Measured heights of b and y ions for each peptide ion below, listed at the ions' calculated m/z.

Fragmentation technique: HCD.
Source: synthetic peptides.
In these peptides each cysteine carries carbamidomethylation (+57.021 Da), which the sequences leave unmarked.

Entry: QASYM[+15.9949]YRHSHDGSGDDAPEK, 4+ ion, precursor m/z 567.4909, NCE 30
147.113 <3354> [y1] 187.108 <1489> [y3++] 276.155 <1250> [y2] 373.208 <10000> [y3] 426.521 <1121> [b10+++]
444.245 <5098> [y4] 564.234 <2532> [y11++] 597.234 <1598> [b5] 606.588 <2383> [y16+++] 660.943 <1833> [y17+++]
674.299 <1077> [y6] 689.954 <8359> [y18+++] 713.633 <3186> [y19+++] 731.321 <2683> [y7] 818.353 <1573> [y8]
875.374 <2448> [y9] 990.401 <1189> [y10]

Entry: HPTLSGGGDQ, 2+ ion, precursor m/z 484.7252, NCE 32
147.076 <9761> [y1] 235.119 <10000> [b2] 262.103 <2019> [y2] 319.125 <183> [y3] 325.666 <622> [b7++]
336.167 <529> [b3] 376.146 <311> [y4] 433.168 <248> [y5] 449.251 <764> [b4] 536.283 <1177> [b5]
593.304 <1235> [b6] 650.326 <1903> [b7] 707.347 <3354> [b8] 822.374 <3220> [b9]

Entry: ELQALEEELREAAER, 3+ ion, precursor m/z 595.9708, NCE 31
175.119 <716> [y1] 243.134 <622> [b2] 304.162 <53> [y2] 366.193 <190> [y6++] 371.193 <348> [b3]
375.199 <129> [y3] 422.735 <914> [y7++] 442.230 <177> [b4] 446.236 <316> [y4] 487.257 <748> [y8++]
551.778 <2394> [y9++] 555.314 <23> [b5] 575.278 <214> [y5] 616.299 <6313> [y10++] 672.841 <6504> [y11++]
708.360 <10000> [y12++] 772.389 <4663> [y13++] 828.931 <111> [y14++] 844.464 <26> [y7] 973.506 <16> [y8]

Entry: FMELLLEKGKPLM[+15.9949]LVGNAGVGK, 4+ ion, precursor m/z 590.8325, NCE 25
147.113 <69> [y1] 204.134 <81> [y2] 279.116 <607> [b2] 408.159 <85> [b3] 481.260 <44> [y10++]
516.284 <147> [b13+++] 521.243 <103> [b4] 553.979 <179> [b14+++] 576.334 <186> [y17+++] 586.329 <245> [y12++]
602.326 <555> [y7] 614.029 <279> [y18+++] 634.327 <82> [b5] 651.724 <754> [y19+++] 667.702 <81> [b18+++]
678.887 <201> [y14++] 694.738 <10000> [y20+++] 701.394 <160> [y8] 738.418 <4924> [y21+++] 738.739 <2615> [b21+++]
742.935 <231> [y15++] 773.922 <63> [b13++] 807.456 <228> [y16++] 814.478 <126> [y9] 830.464 <111> [b14++]
863.998 <213> [y17++] 920.540 <64> [y18++] 1029.560 <58> [b19++]

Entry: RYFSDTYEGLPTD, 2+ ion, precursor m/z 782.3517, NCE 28
134.045 <39> [y1] 235.092 <883> [y2] 332.145 <10000> [y3] 445.229 <179> [y4] 467.240 <63> [b3]
502.251 <57> [y5] 531.730 <143> [b8++] 560.241 <298> [b9++] 616.783 <67> [b10++] 631.293 <71> [y6]
669.299 <398> [b5] 770.347 <246> [b6] 933.410 <296> [b7] 1062.453 <585> [b8] 1119.474 <1494> [b9]
1232.558 <7441> [b10]

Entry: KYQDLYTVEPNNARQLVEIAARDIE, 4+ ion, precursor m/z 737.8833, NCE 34
148.060 <1946> [y1] 261.145 <258> [y2] 292.166 <203> [b2] 324.671 <101> [b5++] 337.677 <93> [y6++]
394.219 <217> [y7++] 420.224 <454> [b3] 456.727 <511> [b7++] 506.261 <128> [b8++] 532.273 <384> [y4]
535.251 <803> [b4] 570.782 <204> [b9++] 603.310 <2632> [y5] 603.659 <620> [y16+++] 648.335 <1487> [b5]
674.347 <3667> [y6] 706.896 <169> [y12++] 742.415 <465> [y13++] 787.431 <2026> [y7] 799.436 <742> [y14++]
811.398 <1464> [b6] 856.458 <921> [y15++] 896.796 <523> [b23+++] 904.984 <10000> [y16++] 910.950 <578> [b15++]
912.446 <1755> [b7] 916.473 <2349> [y8] 934.491 <184> [b24+++] 967.492 <699> [b16++] 969.506 <1663> [y17++]
1011.515 <1106> [b8] 1015.542 <484> [y9] 1017.026 <342> [b17++] 1019.040 <468> [y18++] 1069.564 <317> [y19++]
1081.547 <652> [b18++] 1140.557 <776> [b9]

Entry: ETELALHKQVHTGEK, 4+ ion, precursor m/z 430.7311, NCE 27
147.113 <879> [y1] 217.616 <90> [y4++] 231.098 <520> [b2] 276.155 <92> [y2] 286.145 <573> [y5++]
309.507 <90> [y8+++] 333.177 <338> [y3] 335.680 <123> [y6++] 355.193 <1880> [y9+++] 392.888 <2620> [y10+++]
399.709 <242> [y7++] 416.567 <10000> [y11+++] 429.567 <32> [b11+++] 434.225 <1274> [y4] 454.261 <7339> [y12+++]
463.756 <1445> [y8++] 497.276 <1771> [y13+++] 530.958 <652> [y14+++] 532.286 <3704> [y9++] 544.261 <98> [b5]
571.283 <568> [y5] 588.828 <1318> [y10++] 624.346 <2423> [y11++] 670.352 <264> [y6] 680.888 <890> [y12++]
745.410 <85> [y13++] 798.410 <311> [y7] 926.505 <258> [y8]

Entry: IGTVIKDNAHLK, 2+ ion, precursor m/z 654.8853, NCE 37
147.113 <3850> [y1] 171.113 <3542> [b2] 260.197 <4631> [y2] 272.160 <7617> [b3] 371.229 <3040> [b4]
397.256 <3594> [y3] 413.233 <792> [y7++] 468.293 <1027> [y4] 469.775 <862> [y8++] 519.309 <801> [y9++]
525.291 <1670> [b10++] 569.833 <981> [y10++] 582.336 <2769> [y5] 598.343 <2681> [y11++] 697.363 <6396> [y6]
825.458 <10000> [y7] 912.515 <3113> [b9] 938.542 <7759> [y8] 1037.610 <1691> [y9] 1049.574 <2161> [b10]
1195.679 <721> [y11]

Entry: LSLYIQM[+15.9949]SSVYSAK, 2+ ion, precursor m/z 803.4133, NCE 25
147.113 <699> [y1] 201.123 <1224> [b2] 218.150 <828> [y2] 305.182 <2664> [y3] 314.207 <2343> [b3]
468.245 <2734> [y4] 477.271 <4431> [b4] 508.740 <1277> [y9++] 565.282 <1671> [y10++] 567.314 <634> [y5]
590.355 <1332> [b5] 646.813 <3428> [y11++] 654.346 <1116> [y6] 703.355 <2959> [y12++] 718.413 <549> [b6]
741.378 <3242> [y7] 746.871 <721> [y13++] 865.449 <526> [b7] 888.413 <4524> [y8] 952.481 <1808> [b8]
1016.472 <10000> [y9] 1039.513 <159> [b9] 1129.556 <7798> [y10] 1138.581 <224> [b10] 1292.619 <4207> [y11]
1301.645 <323> [b11] 1405.703 <558> [y12] 1492.735 <231> [y13]

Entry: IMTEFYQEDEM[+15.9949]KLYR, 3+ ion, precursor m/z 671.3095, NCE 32
175.119 <9800> [y1] 245.132 <5532> [b2] 338.182 <3564> [y2] 346.180 <1295> [b3] 363.702 <1127> [y5++]
451.266 <3440> [y3] 550.258 <1846> [y8++] 579.361 <1680> [y4] 614.287 <3459> [y9++] 695.819 <7407> [y10++]
726.397 <2416> [y5] 769.353 <10000> [y11++] 833.875 <2229> [y12++] 855.439 <3508> [y6] 884.398 <9702> [y13++]
949.919 <2247> [y14++] 970.466 <4236> [y7] 1099.509 <5742> [y8] 1227.567 <5342> [y9] 1390.631 <1537> [y10]

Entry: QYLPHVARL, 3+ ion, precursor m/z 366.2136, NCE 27
132.102 <594> [y1] 298.187 <6650> [y5++] 346.714 <10000> [y6++] 359.240 <2976> [y3] 403.256 <1162> [y7++]
458.309 <6929> [y4] 595.367 <2839> [y5] 692.420 <2454> [y6]

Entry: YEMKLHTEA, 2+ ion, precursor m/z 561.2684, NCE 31
293.113 <10000> [b2] 415.215 <1796> [y7++] 452.223 <2319> [b7++] 457.204 <4099> [y4] 516.745 <2059> [b8++]
570.288 <1453> [y5] 698.383 <2305> [y6] 802.392 <2147> [b6] 829.424 <7861> [y7] 958.466 <3643> [y8]

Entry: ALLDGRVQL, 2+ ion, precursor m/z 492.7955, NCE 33
132.102 <729> [y1] 185.128 <4705> [b2] 260.160 <245> [y2] 298.213 <200> [b3] 359.229 <108> [y3]
400.735 <213> [y7++] 515.330 <140> [y4] 572.352 <6094> [y5] 626.362 <311> [b6] 687.378 <9956> [y6]
725.430 <141> [b7] 800.462 <10000> [y7] 853.489 <233> [b8] 913.547 <225> [y8]

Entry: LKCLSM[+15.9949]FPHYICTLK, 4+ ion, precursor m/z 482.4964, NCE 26
147.113 <1813> [y1] 242.186 <668> [b2] 260.197 <543> [y2] 301.670 <477> [b5++] 361.245 <568> [y3]
375.188 <132> [b6++] 377.521 <410> [b9+++] 399.215 <486> [y6++] 402.217 <939> [b3] 431.875 <233> [b10+++]
467.744 <3315> [y7++] 471.562 <204> [y11+++] 515.301 <558> [b4] 516.271 <5142> [y8++] 521.275 <2174> [y4]
556.596 <233> [b13+++] 562.600 <688> [y13+++] 565.778 <1181> [b9++] 589.805 <2803> [y9++] 602.333 <519> [b5]
605.298 <10000> [y14+++] 634.359 <1632> [y5] 647.310 <703> [b10++] 663.323 <3398> [y10++] 703.852 <467> [b11++]
706.839 <3118> [y11++] 749.368 <254> [b6] 763.381 <551> [y12++] 797.423 <2043> [y6] 834.391 <339> [b13++]
843.396 <1094> [y13++] 934.482 <594> [y7] 1031.534 <975> [y8]